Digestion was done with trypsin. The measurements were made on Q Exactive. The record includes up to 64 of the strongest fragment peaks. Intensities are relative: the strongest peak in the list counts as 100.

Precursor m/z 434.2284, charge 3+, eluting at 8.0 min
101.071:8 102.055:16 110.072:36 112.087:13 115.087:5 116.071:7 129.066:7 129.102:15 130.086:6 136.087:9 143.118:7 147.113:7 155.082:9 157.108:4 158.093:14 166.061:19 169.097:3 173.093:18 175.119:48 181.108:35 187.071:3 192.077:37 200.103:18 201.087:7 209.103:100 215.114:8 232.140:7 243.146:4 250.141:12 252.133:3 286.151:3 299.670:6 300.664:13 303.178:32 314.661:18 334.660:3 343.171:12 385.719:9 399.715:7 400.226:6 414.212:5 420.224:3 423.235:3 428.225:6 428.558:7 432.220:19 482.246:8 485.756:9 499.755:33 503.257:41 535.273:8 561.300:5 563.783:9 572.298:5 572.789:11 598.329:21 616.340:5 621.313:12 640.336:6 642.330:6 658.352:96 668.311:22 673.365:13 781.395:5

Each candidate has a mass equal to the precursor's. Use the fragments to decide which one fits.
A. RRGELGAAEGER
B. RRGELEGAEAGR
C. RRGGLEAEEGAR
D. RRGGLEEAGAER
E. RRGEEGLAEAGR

The peptide is RRGEEGLAEAGR (E). Count of matched b and y ions: 5 for A, 13 for B, 7 for C, 8 for D and 17 for E.

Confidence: almost certain
Interpreted peaks: y1 = 175.119, y2 = 232.140, y3 = 303.178, y4 = 432.220, y5 = 503.257, y5(2+) = 252.133, y6 = 616.340, y7 = 673.365, y11(2+) = 572.789, b2(2+) = 157.108, b4(2+) = 250.141, b5(2+) = 314.661, b6(2+) = 343.171, b7(2+) = 399.715, b9(2+) = 499.755, b10(2+) = 535.273, b11(2+) = 563.783, y1-NH3 = 158.093, y2-NH3 = 215.114, y3-NH3 = 286.151, y4-H2O = 414.212, y6-H2O = 598.329, y6-H2O(2+) = 299.670, b4-NH3 = 482.246, b6-NH3 = 668.311, b6-NH3(2+) = 334.660, b7-NH3 = 781.395, p-H2O(3+) = 428.225, p-NH3(3+) = 428.558, internal AG-CO = 101.071, internal AG = 129.066, internal AE-CO = 173.093, internal GE = 187.071, internal AE = 201.087, immonium E = 102.055, immonium R-NH3 = 112.087